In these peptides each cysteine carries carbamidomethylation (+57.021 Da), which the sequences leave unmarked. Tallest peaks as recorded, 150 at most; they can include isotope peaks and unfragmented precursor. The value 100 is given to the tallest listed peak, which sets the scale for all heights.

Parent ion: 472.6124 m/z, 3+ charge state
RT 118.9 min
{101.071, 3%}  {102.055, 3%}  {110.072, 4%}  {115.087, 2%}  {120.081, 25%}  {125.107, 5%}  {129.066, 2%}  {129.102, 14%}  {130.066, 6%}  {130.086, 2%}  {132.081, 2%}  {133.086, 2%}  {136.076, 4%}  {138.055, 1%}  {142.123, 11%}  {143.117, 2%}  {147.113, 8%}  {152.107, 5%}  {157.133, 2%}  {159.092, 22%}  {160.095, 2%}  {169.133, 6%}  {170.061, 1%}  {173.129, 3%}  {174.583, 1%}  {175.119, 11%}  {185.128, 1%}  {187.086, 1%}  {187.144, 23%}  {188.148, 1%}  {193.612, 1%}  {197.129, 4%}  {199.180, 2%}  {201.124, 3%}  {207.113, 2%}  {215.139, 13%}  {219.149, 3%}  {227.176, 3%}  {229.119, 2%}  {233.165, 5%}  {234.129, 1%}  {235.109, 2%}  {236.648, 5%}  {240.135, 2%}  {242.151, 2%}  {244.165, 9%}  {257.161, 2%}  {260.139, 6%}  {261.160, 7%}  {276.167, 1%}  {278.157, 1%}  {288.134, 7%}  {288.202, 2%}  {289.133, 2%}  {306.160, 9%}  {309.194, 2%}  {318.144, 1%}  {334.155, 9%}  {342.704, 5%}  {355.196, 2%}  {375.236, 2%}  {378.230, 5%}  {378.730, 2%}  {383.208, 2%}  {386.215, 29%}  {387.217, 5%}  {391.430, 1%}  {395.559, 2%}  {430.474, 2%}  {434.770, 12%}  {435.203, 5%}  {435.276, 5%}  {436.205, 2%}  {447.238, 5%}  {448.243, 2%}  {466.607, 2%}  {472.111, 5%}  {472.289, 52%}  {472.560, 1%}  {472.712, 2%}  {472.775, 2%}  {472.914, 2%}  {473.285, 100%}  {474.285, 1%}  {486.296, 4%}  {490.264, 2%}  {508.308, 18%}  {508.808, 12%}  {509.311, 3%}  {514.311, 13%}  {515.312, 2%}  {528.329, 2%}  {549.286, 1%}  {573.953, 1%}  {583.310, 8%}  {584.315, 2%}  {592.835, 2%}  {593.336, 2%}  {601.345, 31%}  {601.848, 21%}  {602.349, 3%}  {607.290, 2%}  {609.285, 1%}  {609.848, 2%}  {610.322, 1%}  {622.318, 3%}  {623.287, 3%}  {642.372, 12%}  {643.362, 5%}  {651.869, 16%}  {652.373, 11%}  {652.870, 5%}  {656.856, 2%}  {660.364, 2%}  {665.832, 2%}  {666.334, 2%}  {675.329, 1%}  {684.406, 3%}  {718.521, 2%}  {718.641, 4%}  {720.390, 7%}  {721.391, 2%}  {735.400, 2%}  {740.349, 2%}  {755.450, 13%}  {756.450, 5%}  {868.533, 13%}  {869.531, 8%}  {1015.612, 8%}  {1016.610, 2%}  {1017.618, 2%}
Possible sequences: {"LTWFLLQKPGGR": "confident, 99%"}
Molecular formula: C68H106N18O15
Precursor mass error: +4.8 ppm
Intensity explained: 54%
Peak identities: 101.071 -> immonium Q, 120.081 -> immonium F, 159.092 -> immonium W, 160.095 -> immonium W 13C, 175.119 -> y1, 187.144 -> a2, 188.148 -> a2 13C, 193.612 -> y4++, 197.129 -> b2-H2O, 199.180 -> LL-CO internal, 215.139 -> b2, 227.176 -> LL internal, 233.165 -> FL-CO internal, 242.151 -> LQ internal, 257.161 -> QK internal, 260.139 -> TW-CO internal, 261.160 -> FL internal, 288.134 -> TW internal, 306.160 -> WF-CO internal, 334.155 -> WF internal, 378.230 -> y7++, 378.730 -> y7++ 13C, 383.208 -> b3-H2O, 386.215 -> y4, 387.217 -> y4 13C, 434.770 -> y8++, 435.203 -> TWF internal, 435.276 -> y8++ 13C, 436.205 -> TWF internal 13C, 447.238 -> WFL internal, 448.243 -> WFL internal 13C, 466.607 -> prec-H2O+++, 508.308 -> y9++, 508.808 -> y9++ 13C, 509.311 -> y9++ 13C2, 514.311 -> y5, 515.312 -> y5 13C, 592.835 -> b10++, 593.336 -> b10++ 13C, 601.345 -> y10++, 601.848 -> y10++ 13C, 602.349 -> y10++ 13C2, 642.372 -> y6, 643.362 -> b5-H2O, 651.869 -> y11++, 652.373 -> y11++ 13C, 652.870 -> y11++ 13C2, 755.450 -> y7, 756.450 -> y7 13C, 868.533 -> y8, 869.531 -> y8 13C, 1015.612 -> y9, 1016.610 -> y9 13C, 1017.618 -> y9 13C2

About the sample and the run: The analysed material came from Homo sapiens. Recorded for this sample: material: glioblastoma cell line cells. Note that fragmentation was by HCD.